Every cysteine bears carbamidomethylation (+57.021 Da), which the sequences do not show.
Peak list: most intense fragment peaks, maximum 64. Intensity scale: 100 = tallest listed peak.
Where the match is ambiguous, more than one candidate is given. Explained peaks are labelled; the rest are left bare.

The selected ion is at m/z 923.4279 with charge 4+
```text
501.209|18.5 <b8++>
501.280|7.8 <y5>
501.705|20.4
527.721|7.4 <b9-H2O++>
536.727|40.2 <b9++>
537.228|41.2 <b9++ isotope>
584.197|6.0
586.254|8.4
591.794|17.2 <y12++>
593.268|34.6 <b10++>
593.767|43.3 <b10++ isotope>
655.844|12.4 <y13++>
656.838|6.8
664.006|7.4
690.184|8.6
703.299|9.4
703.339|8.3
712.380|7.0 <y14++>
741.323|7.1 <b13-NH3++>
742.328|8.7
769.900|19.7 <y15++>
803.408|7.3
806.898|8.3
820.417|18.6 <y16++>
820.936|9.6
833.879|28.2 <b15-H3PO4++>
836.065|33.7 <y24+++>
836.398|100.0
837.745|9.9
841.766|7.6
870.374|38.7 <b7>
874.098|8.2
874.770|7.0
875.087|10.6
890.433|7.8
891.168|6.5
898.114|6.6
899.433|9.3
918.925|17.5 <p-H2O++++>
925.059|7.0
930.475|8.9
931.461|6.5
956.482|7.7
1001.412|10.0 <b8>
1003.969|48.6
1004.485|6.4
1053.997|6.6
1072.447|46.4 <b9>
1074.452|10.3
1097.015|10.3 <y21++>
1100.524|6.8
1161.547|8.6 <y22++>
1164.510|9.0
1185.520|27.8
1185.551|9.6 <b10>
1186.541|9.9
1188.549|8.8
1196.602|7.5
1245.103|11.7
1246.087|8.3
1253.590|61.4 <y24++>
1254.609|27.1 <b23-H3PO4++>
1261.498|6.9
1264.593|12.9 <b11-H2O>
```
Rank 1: HNLFEDNMALPSES[Phospho]VSSLTDLKPPTGSNQASPAR
P(correct): 0.35
Could also be: HNLFEDNMALPSESVSS[Phospho]LTDLKPPTGSNQASPAR (confidence 0.25); HNLFEDNMALPSESVS[Phospho]SLTDLKPPTGSNQASPAR (confidence 0.20); HNLFEDNMALPS[Phospho]ESVSSLTDLKPPTGSNQASPAR (confidence 0.05)
Protein: Protein Niban 1 (NIBAN1, Q9BZQ8) | Neutral mass: 3689.682 Da

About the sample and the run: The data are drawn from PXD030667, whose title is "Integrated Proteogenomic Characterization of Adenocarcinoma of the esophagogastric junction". Source organism: Homo sapiens. Cleavage enzyme: trypsin. The spectra were recorded on autoflex.